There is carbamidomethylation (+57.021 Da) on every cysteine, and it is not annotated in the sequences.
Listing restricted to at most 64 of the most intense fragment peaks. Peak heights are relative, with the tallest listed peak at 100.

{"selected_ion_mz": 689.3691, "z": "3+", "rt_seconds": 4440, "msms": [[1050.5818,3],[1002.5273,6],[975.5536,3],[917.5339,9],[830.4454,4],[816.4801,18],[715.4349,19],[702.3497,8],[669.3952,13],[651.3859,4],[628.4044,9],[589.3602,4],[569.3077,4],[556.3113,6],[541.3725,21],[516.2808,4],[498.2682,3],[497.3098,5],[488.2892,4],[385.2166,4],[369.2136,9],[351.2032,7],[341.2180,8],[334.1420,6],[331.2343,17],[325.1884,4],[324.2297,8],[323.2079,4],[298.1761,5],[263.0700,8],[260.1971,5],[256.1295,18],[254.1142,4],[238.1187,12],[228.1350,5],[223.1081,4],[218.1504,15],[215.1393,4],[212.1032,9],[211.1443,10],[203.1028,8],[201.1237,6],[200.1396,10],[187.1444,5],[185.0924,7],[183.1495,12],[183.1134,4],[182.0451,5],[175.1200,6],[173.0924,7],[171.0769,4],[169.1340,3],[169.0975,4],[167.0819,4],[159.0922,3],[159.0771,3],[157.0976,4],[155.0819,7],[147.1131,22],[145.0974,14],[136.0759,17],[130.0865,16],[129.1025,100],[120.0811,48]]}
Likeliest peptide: TAKPGTIFADM[Oxidation]TTSSPILAK
Match confidence: secure
Other candidates: none found
PTMs: oxidation on M11
Molecular formula: C91H152N22O30S
Theoretical neutral mass: 2065.0765 Da
Intensity explained: 79%
Bonds covered: 13 of 19
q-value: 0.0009
Protein match: 3-hydroxyacid dehydrogenase family protein (TDE_1000, Q73P00)
Position in protein: 88-107
Species: Treponema denticola
Precursor neutral mass: 2065.085 Da
Order taken from the database: T1-A2, K3-G5, F8-D10, P16-I17
Marked peaks: 120.08 is immonium F; 129.10 is y1-H2O; 130.09 is y1-NH3; 145.10 is a2; 147.11 is y1; 155.08 is b2-H2O; 157.10 is internal-SP-CO; 159.08 is internal-GT; 167.08 is internal-SP-H2O; 173.09 is b2; 183.15 is internal-PI-CO; 185.09 is internal-SP; 187.14 is internal-TI-CO; 200.14 is y2-H2O; 201.12 is y2-NH3; 203.10 is internal-TT; 211.14 is internal-PI; 215.14 is internal-TI; 218.15 is y2; 228.14 is b5++; 238.12 is internal-PGT-H2O; 256.13 is internal-PGT; 263.07 is internal-DM[Oxidation]; 298.18 is internal-SPI; 324.23 is internal-PIL; 331.23 is y3; 334.14 is internal-FAD; 369.21 is internal-PGTI; 516.28 is internal-PGTIF; 541.37 is y5; 556.31 is b6; 628.40 is y6; 651.39 is b7-H2O; 669.40 is b7; 715.43 is y7; 816.48 is y8; 917.53 is y9; 1002.53 is b10

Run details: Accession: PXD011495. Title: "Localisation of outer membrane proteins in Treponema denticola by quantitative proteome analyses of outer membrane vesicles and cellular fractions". Sample species: Treponema denticola ATCC 35405. Enzymatic digestion was performed using trypsin. Fragmentation by HCD; spectra measured on Q Exactive.